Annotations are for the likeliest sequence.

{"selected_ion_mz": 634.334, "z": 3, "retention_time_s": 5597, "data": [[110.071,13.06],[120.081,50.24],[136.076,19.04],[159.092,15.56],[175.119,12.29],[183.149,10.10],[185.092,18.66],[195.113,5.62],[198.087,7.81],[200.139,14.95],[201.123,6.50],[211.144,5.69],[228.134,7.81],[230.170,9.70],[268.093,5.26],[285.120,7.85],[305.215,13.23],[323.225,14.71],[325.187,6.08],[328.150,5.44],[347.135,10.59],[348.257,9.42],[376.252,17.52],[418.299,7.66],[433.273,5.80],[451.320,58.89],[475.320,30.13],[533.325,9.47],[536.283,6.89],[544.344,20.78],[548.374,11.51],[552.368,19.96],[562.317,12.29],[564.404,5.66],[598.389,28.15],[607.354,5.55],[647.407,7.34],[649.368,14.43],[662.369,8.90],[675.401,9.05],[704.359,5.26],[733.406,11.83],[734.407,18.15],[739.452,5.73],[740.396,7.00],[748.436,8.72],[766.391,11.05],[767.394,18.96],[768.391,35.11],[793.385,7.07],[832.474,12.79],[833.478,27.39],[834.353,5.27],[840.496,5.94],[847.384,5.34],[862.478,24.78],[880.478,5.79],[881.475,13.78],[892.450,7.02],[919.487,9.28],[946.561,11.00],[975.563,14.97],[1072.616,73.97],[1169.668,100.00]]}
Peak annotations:
120.08	imm. F
136.08	imm. Y
200.14	a2
228.13	b2
305.22	whole tag
451.32	y1
598.39	y2
847.38	b7
Sequences that fit:
- NIEPTEYIDDLFK(tmtpro): 70%

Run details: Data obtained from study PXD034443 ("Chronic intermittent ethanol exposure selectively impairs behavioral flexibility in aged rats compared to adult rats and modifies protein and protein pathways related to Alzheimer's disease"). Sampled organism(s): Rattus norvegicus. Recorded for this sample: material: hippocampus; time: young adult (8 weeks old at start); tmt mix: ethanol gavage and water gavage rats; fraction: 13. Enzyme used for proteolysis: trypsin. The spectra were recorded on Q Exactive HF.